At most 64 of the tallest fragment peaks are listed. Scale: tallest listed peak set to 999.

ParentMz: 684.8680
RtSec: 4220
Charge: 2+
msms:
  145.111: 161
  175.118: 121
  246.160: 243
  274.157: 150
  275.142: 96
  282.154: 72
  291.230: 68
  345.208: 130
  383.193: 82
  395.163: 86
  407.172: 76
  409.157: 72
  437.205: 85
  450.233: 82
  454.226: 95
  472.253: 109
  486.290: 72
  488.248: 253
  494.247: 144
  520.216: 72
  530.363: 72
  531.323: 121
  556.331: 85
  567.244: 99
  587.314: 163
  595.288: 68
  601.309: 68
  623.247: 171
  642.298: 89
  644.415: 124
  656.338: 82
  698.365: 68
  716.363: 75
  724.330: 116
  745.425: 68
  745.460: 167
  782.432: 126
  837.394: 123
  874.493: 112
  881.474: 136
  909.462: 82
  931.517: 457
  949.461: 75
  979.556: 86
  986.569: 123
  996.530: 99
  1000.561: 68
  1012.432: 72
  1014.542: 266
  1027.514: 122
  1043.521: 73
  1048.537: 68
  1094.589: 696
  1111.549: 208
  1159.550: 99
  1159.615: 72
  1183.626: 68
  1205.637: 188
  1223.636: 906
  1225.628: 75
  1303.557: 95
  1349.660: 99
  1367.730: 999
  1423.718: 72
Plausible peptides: {"[+144.1021]-EYGETLSVAVR isolated at M+1": "90%"}
Mods: an iTRAQ 4-plex tag on the N-terminus | Neutral mass: 1367.721 Da (M+1 peak) | Order taken from the database: S7-V10
Explained peaks: 145.11 (whole tag); 175.12 (y_1); 246.16 (a_1); 274.16 (b_1); 531.32 (y_5); 644.42 (y_6); 724.33 (b_5); 745.46 (y_7); 874.49 (y_8); 931.52 (y_9); 1094.59 (y_10); 1367.73 (precursor)

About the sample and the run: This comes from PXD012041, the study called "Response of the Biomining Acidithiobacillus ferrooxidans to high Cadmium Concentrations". Sample origin: Acidithiobacillus ferrooxidans ATCC 53993. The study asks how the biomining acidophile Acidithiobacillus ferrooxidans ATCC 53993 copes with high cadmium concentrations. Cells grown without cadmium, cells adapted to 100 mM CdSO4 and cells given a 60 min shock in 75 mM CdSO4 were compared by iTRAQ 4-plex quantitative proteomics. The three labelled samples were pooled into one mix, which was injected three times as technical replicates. Sample conditions: strain: ATCC 53993; material: cells; itraq mix: control (114), adapted to 100 mM CdSO4 (115), 60 min shock in 75 mM CdSO4 (116). The proteins had been digested by trypsin. The experiment used TripleTOF 5600 as its mass spectrometer.